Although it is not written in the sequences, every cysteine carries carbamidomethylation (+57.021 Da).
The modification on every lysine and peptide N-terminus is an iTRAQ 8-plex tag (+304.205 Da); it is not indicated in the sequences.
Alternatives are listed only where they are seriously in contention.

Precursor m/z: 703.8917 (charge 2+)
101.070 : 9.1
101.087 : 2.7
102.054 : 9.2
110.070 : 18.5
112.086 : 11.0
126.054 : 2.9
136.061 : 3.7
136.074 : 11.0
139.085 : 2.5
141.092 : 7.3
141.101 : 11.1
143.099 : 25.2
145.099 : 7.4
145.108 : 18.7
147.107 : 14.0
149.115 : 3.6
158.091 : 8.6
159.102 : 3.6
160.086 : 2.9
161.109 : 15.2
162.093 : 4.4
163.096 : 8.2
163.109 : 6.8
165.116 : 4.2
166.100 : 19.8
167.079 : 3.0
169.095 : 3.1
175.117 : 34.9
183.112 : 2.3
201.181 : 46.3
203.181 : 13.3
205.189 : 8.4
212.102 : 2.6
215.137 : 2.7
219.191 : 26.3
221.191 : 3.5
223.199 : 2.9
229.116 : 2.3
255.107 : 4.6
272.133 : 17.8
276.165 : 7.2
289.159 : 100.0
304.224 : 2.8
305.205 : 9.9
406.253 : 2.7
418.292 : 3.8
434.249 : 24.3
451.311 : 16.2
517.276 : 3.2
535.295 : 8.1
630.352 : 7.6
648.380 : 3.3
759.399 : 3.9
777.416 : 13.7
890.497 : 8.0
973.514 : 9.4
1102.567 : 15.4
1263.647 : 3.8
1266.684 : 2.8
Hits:
1. ETLELIDNR: near certain
PTMs: only the fixed ones
Calculated monoisotopic mass: 1405.7720 Da
Bonds covered: 7 of 8
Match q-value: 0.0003
Precursor neutral mass: 1405.769 Da
Stretches of unproven order: I6-D7
Ions assigned:
ion	m/z
y1	175.12
y2	289.16
y4	517.28
y5	630.35
y6	759.40
y8	973.51
b1	434.25
b2	535.30
b3	648.38
b4	777.42
b5	890.50
y1-NH3	158.09
y2-NH3	272.13
a1	406.25
E immonium	102.05
R-NH3 immonium	112.09

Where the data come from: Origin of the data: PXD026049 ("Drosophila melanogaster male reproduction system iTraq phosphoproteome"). Sample: Drosophila melanogaster. Digestion of the proteins employed trypsin. Tandem mass spectra were obtained on Q Exactive HF by means of HCD fragmentation.